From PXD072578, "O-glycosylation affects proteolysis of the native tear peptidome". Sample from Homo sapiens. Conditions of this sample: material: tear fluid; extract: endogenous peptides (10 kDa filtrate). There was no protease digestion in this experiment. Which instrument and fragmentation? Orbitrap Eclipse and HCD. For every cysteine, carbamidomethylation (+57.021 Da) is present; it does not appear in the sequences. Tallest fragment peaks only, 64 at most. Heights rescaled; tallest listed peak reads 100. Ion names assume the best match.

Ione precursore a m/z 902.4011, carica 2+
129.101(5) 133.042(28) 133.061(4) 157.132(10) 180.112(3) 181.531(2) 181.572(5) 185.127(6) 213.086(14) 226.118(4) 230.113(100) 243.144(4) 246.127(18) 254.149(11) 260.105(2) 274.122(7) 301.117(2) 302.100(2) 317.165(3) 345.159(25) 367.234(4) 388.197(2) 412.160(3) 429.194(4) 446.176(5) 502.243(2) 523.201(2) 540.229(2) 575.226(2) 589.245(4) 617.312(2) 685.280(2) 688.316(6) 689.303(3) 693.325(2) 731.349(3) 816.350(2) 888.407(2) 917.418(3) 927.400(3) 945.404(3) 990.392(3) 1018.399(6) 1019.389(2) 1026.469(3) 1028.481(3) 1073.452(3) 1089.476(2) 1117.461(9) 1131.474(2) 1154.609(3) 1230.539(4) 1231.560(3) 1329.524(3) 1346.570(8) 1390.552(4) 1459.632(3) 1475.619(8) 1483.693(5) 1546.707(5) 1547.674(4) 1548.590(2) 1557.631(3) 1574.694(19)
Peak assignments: y1 +N at 133.06 | y2 +P at 230.11 | y5 +KCV at 617.31 | y6 +N at 731.35 | y8 +GE at 917.42 | y12 at 1346.57 | y13 +I at 1459.63 | b2 +AL at 185.13 | b3 +C at 345.16 | b10 at 1073.45 | b13 +NKC at 1475.62 | b14 +V at 1574.69 | y2-NH3 at 213.09 | y12-NH3 at 1329.52 | b9-NH3 at 927.40 | a2 at 157.13 | a3 at 317.17 | a14 at 1546.71 | internal NK at 243.14 | internal LC-CO at 246.13 | internal CV at 260.11 | internal LC at 274.12 | internal GDE at 302.10 | internal NKCV at 502.24 | immonium C(cam) at 133.04
Assignment: ALCIGDEQGENKCVPN - 99%
Molecular formula: C72H118N22O28S2; Calculated mass: 1802.7927 Da; Precursor error: -2.8 ppm; Backbone bonds with an ion: 9 of 15; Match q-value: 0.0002; Source protein: Lactotransferrin (LTF, P02788); Protein's organism: Homo sapiens; Neutral mass: 1802.788 Da; Residues the ladder does not order: A1-L2, G5-Q8, G9-E10, K12-C13